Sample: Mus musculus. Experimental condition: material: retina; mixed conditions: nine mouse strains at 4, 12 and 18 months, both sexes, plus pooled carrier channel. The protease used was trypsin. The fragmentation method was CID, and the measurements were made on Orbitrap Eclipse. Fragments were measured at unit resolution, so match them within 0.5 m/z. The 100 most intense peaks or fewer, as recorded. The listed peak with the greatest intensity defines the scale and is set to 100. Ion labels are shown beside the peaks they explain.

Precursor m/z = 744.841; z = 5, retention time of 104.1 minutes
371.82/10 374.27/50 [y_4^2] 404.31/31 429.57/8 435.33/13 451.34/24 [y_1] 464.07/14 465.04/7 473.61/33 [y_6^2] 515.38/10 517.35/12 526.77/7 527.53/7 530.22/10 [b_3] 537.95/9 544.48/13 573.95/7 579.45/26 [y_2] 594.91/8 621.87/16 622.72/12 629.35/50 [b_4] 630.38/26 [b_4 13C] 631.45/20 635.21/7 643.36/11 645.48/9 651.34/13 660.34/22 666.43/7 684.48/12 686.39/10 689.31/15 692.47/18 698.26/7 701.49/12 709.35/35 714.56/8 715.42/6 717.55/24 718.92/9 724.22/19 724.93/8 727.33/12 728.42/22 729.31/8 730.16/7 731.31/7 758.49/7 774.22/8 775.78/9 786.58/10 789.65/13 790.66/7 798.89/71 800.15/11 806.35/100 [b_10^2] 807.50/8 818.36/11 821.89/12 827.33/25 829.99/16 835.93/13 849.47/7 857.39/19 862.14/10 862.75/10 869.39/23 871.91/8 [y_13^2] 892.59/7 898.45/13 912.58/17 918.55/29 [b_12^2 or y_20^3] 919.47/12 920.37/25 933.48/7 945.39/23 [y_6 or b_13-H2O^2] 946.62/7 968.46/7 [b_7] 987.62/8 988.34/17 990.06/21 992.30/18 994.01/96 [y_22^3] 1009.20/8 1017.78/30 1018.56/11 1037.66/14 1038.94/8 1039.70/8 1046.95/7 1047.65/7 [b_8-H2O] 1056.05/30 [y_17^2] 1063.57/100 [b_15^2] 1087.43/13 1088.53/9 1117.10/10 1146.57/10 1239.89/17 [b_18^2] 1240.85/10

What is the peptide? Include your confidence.
1. (+304.21)-GPAVLPEPLK(+304.21)PQAAFPQQPSLPTPAQK(+304.21) | 99%

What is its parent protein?
Synaptojanin-1 (Synj1, Q8CHC4), residues 1230 to 1256.

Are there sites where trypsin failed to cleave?
None present.